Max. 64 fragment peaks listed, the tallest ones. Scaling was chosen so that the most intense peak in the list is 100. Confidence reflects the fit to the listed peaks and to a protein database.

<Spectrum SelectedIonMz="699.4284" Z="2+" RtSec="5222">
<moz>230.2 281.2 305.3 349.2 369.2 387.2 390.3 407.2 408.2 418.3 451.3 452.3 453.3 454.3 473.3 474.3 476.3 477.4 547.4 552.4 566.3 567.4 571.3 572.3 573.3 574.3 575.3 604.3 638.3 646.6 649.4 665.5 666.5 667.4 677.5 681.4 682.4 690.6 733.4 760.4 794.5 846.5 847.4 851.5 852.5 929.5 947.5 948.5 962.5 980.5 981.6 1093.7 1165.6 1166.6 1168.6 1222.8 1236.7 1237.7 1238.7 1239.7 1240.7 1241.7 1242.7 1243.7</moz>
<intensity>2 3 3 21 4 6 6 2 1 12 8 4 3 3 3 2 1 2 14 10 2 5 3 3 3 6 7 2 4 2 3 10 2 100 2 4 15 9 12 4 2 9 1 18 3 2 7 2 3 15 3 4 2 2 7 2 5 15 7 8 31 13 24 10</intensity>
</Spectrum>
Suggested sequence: (+304.21)-LEGELTK(+304.21) 99%
Mods: a TMTpro tag on the N-terminus and a TMTpro tag on K7
Molecular formula: C50[13C]14H110N10[15N]4O19
Mass error: -0.0 ppm
Bonds covered: 6 of 6
Protein match: Spliceosome associated factor 3, U4/U6 recycling protein (SART3, Q15020)
Species: Homo sapiens
Neutral mass: 1396.842 Da
Fragment matches:
ion	m/z
a1	390.3
b1	418.3
y1	451.3
b2	547.4
y2	552.4
b3	604.3
y3	665.5
y3 isotope	666.5
parent-H2O^2+	690.6
b4	733.4
b5	846.5
b5 isotope	847.4
y5	851.5
y5 isotope	852.5
b6-H2O	929.5
b6	947.5
b6 isotope	948.5
y6-H2O	962.5
y6	980.5
y6 isotope	981.6

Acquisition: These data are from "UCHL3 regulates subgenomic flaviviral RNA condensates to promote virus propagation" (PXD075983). The sample under study is from Homo sapiens. Recorded for this sample: strain: HEK293; material: streptavidin pulldown of cell lysate; extract: biotinylated proteins (BASU proximity labelling, streptavidin enrichment); mixed conditions: ZIKV sfRNA-BoxB or control RNA motif, Zika virus or mock infection. Digest: trypsin. Fragmentation: CID; instrument: Q Exactive HF. Fragment tolerance: 0.5 m/z.